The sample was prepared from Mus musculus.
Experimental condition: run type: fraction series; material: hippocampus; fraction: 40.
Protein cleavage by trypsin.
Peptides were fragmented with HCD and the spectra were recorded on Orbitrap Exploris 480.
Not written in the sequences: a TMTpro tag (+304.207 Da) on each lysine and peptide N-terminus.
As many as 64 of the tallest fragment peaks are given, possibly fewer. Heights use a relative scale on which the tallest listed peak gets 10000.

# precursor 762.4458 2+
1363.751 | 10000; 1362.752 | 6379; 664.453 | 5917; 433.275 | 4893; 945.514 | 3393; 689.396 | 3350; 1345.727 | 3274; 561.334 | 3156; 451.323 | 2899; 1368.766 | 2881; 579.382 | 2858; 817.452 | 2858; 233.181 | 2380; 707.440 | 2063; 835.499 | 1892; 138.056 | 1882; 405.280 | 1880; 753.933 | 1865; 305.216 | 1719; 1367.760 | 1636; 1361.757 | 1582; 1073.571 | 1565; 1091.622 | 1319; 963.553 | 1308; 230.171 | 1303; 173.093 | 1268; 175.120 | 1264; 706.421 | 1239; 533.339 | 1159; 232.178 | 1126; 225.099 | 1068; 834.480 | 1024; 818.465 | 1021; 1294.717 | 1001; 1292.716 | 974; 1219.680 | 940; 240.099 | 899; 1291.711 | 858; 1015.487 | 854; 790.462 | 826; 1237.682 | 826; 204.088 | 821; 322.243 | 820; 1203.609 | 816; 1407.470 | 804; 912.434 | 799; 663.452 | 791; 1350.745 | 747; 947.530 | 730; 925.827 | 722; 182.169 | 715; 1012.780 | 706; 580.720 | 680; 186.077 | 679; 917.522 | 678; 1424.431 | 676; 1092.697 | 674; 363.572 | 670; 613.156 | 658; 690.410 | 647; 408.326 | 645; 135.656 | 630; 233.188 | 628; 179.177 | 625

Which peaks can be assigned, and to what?
305.216 = intact tag | 405.280 = a1 | 433.275 = b1 | 451.323 = y1 | 533.339 = a2 | 561.334 = b2 | 579.382 = y2 | 689.396 = b3 | 690.410 = y3-NH3 | 707.440 = y3 | 753.933 = p-NH3²⁺ | 817.452 = b4 | 818.465 = y4-NH3 | 835.499 = y4 | 917.522 = a5 | 945.514 = b5 | 963.553 = y5 | 1073.571 = b6 | 1091.622 = y6

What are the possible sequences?
QQQQQQK
Certainty: very strong, 99%

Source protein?
ATP-binding cassette sub-family F member 1 (Abcf1, Q6P542), residues 66 to 72; the same sequence is also encoded elsewhere (other genes: 17).